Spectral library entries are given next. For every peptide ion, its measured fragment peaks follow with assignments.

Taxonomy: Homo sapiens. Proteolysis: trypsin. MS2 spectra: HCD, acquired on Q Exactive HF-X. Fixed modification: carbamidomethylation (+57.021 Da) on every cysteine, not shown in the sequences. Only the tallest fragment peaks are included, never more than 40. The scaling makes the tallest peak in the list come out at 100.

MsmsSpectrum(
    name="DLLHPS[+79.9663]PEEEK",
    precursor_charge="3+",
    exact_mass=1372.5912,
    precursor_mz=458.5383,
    data=[(895.347, 12, "y7"), (797.368, 49, "y7-H3PO4"), (779.353, 4), (728.309, 41), (710.297, 4), (700.316, 4, "y6-H3PO4"), (669.274, 2), (631.291, 12, "y5"), (620.200, 4, "internal PS[+79.9663]PEE"), (613.282, 3, "y5-H2O"), (573.252, 3, "y9^2+"), (537.316, 6), (524.258, 4, "y9-H3PO4^2+"), (522.218, 3), (516.706, 6, "y8^2+"), (468.293, 11), (467.718, 7, "y8-H3PO4^2+"), (448.180, 3, "y7^2+"), (405.197, 4, "y3"), (387.187, 6, "y3-H2O"), (360.214, 12), (356.144, 3, "internal PEE"), (304.139, 3), (300.264, 5), (276.155, 7, "y2"), (272.172, 5), (269.161, 5), (265.059, 2, "internal PS[+79.9663]"), (258.144, 7, "y2-H2O"), (253.094, 4), (252.131, 2), (251.150, 64, "internal LH"), (240.135, 3, "b4^2+"), (235.120, 5, "internal HP"), (234.124, 26), (229.118, 7, "b2"), (223.156, 16, "internal LH-CO"), (201.146, 3), (201.124, 100, "a2"), (201.102, 3)]
)
Match confidence: 0.99